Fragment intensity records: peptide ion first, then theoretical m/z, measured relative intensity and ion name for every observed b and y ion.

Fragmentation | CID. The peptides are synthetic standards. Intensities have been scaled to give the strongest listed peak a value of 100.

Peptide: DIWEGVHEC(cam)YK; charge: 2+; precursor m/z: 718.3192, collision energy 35
229.1183 2 b2
310.1761 3 y2
415.1976 7 b3
446.7027 3 y7^2+
470.2068 13 y3
511.2240 3 y8^2+
544.2402 7 b4
599.2494 18 y4
601.2617 7 b5
604.2637 100 y9^2+
645.2664 1 b10^2+
660.8057 24 y10^2+
700.3301 19 b6
736.3083 40 y5
835.3767 8 y6
837.3890 13 b7
892.3982 69 y7
966.4316 10 b8
1021.4407 31 y8
1126.4623 5 b9
1207.5200 15 y9
1289.5255 8 b10

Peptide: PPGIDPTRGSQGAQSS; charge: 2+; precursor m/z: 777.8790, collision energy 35
252.1343 1 b3
365.2183 5 b4
480.2453 67 b5
538.2599 1 y11^2+
553.7831 2 b11^2+
577.2576 3 y6
617.8124 2 b13^2+
664.2897 3 y7
678.3457 4 b7
680.8262 4 y14^2+
681.8417 22 b14^2+
721.3111 7 y8
725.3577 25 b15^2+
729.3526 20 y15^2+
834.4468 1 b8
891.4683 2 b9
978.4599 2 y10
1075.5127 100 y11
1106.5588 3 b11
1190.5397 8 y12
1234.6174 2 b13
1360.6451 2 y14
1457.6979 2 y15

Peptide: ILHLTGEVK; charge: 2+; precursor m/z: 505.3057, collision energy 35
227.1754 3 b2
246.1812 16 y2
364.2343 16 b3
392.2216 100 y7^2+
432.2453 5 y4
448.7636 15 y8^2+
477.3184 7 b4
533.2930 10 y5
578.3661 3 b5
646.3770 21 y6
764.4301 22 b7
783.4359 22 y7
863.4985 5 b8
896.5200 1 y8

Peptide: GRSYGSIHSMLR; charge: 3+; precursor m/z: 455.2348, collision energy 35
175.1190 5 y1
214.1299 1 b2
288.2030 3 y2
304.6430 4 b6^2+
322.1709 62 y5^2+
361.1850 1 b7^2+
378.7129 4 y6^2+
419.2435 14 y3
422.2289 2 y7^2+
429.7145 39 b8^2+
464.2252 4 b4
473.2305 14 b9^2+
506.2755 100 y4
521.2466 3 b5
532.2713 2 y9^2+
538.7507 3 b10^2+
575.7873 4 y10^2+
595.2928 7 b11^2+
608.2787 30 b6
643.3344 28 y5
721.3628 60 b7

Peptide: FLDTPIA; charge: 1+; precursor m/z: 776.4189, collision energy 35
261.1598 4 b2
300.1918 100 y3
376.1867 10 b3
401.2395 18 y4
477.2344 68 b4
516.2664 11 y5
574.2871 15 b5
629.3505 3 y6
687.3712 89 b6

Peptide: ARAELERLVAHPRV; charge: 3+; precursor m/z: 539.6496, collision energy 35
228.1455 5 b2
254.6532 5 y4^2+
271.1583 1 b5^2+
290.1717 2 y5^2+
299.1826 2 b3
335.6796 1 b6^2+
339.7059 4 y6^2+
371.2401 15 y3
396.2480 4 y7^2+
413.7301 46 b7^2+
428.2252 22 b4
470.2722 5 b8^2+
474.2985 35 y8^2+
508.2990 40 y4
519.8063 28 b9^2+
555.3250 7 b10^2+
579.3362 20 y5
595.3618 47 y10^2+
623.8544 100 b11^2+
659.8831 9 y11^2+
670.3519 23 b6
672.3807 10 b12^2+
678.4045 14 y6
695.4017 74 y12^2+
750.4313 11 b13^2+
791.4886 20 y7

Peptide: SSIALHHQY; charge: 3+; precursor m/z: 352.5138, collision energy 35
175.0713 15 b2
182.0812 7 y1
292.6324 4 y4^2+
305.1714 1 b6^2+
310.1397 3 y2
373.7008 4 b7^2+
384.6930 17 y6^2+
437.7301 9 b8^2+
441.2350 100 y7^2+
447.1987 14 y3
472.2766 12 b5
484.7511 38 y8^2+
584.2576 1 y4

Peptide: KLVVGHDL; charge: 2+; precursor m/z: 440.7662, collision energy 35
132.1019 3 y1
242.1863 10 b2
247.1288 14 y2
317.7054 8 b6^2+
341.2547 17 b3
375.2189 100 b7^2+
376.7187 3 y7^2+
384.1878 56 y3
497.3446 4 b5
540.2776 43 y5
634.4035 26 b6
639.3461 72 y6
749.4304 5 b7
752.4301 66 y7

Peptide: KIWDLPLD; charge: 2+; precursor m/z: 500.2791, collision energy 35
242.1863 5 b2
247.1288 4 y2
344.1816 96 y3
377.2183 44 b6^2+
428.2656 13 b3
433.7604 25 b7^2+
457.2657 14 y4
543.2925 12 b4
572.2926 8 y5
656.3766 100 b5
753.4294 8 b6
758.3719 13 y6
866.5134 51 b7
871.4560 2 y7